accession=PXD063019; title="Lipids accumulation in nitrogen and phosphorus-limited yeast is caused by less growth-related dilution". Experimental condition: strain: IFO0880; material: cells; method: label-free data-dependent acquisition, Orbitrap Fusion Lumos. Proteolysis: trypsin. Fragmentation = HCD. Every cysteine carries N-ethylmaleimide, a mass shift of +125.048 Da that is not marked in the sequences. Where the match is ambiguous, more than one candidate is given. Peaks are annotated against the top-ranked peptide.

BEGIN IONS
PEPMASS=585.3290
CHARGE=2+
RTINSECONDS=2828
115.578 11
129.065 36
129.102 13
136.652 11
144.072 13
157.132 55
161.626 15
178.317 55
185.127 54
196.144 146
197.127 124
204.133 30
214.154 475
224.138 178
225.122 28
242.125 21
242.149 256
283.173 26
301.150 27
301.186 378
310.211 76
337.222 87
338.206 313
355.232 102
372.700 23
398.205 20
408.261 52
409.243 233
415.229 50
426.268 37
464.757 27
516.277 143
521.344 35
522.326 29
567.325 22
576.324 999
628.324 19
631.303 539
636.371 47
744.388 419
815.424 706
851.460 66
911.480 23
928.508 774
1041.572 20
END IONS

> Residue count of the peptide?
11 residues.

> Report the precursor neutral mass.
1168.643 Da, i.e. (m/z − 1.00728) × 2.

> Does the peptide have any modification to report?
The answer is no.

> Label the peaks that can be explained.
204.133 [y2], 301.186 [y3], 415.229 [y4], 516.277 [y5], 631.303 [y6], 744.388 [y7], 372.700 [y7^2], 815.424 [y8], 928.508 [y9], 464.757 [y9^2], 242.149 [b2], 355.232 [b3], 426.268 [b4], 129.102 [y1-H2O], 283.173 [y3-H2O], 398.205 [y4-NH3], 911.480 [y9-NH3], 224.138 [b2-H2O], 225.122 [b2-NH3], 337.222 [b3-H2O], 338.206 [b3-NH3], 408.261 [b4-H2O], 409.243 [b4-NH3], 521.344 [b5-H2O], 522.326 [b5-NH3], 636.371 [b6-H2O], 851.460 [b8-H2O], 214.154 [a2], 576.324 [parent-H2O^2], 157.132 [internal IA-CO], 185.127 [internal IA]

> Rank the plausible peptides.
QIIAIDTNPGK
Probability correct: 0.99
Other contenders: none

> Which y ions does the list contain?
y2, y3, y4, y5, y6, y7, y8 and y9.

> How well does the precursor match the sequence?
The m/z calculates to 585.3299, so the error is -1.5 ppm.

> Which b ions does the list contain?
b2, b3 and b4.

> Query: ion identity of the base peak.
m/z 576.324 is identified as parent-H2O^2, representing the whole peptide after loss of water.